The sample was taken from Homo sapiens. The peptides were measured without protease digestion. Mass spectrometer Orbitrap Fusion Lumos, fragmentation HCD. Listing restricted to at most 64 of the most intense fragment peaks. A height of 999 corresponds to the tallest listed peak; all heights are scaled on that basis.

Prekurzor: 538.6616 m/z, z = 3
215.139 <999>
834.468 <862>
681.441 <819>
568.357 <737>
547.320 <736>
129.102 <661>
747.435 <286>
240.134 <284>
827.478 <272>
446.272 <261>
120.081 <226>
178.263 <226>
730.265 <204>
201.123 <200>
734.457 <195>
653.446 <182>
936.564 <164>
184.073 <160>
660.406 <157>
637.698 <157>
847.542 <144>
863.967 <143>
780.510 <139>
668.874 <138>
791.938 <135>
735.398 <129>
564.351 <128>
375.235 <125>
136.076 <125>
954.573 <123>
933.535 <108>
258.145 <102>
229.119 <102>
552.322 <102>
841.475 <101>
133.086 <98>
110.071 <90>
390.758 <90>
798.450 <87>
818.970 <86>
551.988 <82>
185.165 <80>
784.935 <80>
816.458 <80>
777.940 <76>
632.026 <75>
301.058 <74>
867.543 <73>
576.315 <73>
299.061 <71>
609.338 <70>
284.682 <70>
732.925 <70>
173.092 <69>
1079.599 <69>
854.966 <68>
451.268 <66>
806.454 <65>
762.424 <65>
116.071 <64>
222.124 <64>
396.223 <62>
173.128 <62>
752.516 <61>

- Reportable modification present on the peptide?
  Modifications to report: none.

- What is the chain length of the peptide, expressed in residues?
  The peptide is 15 residues long.

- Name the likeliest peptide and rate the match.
  RLIGQIVSSITASLR (confidence 99%)

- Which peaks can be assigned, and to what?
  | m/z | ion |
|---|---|
| 375.24 | y3 |
| 446.27 | y4 |
| 547.32 | y5 |
| 660.41 | y6 |
| 747.44 | y7 |
| 834.47 | y8 |
| 933.54 | y9 |
| 568.36 | b5 |
| 284.68 | b5(2+) |
| 681.44 | b6 |
| 780.51 | b7 |
| 390.76 | b7(2+) |
| 867.54 | b8 |
| 954.57 | b9 |
| 816.46 | y8-H2O |
| 936.56 | b9-H2O |
| 653.45 | a6 |
| 752.52 | a7 |
| 173.09 | internal TA |
| 173.13 | internal SI-CO |
| 201.12 | internal SI |
| 215.14 | internal IT |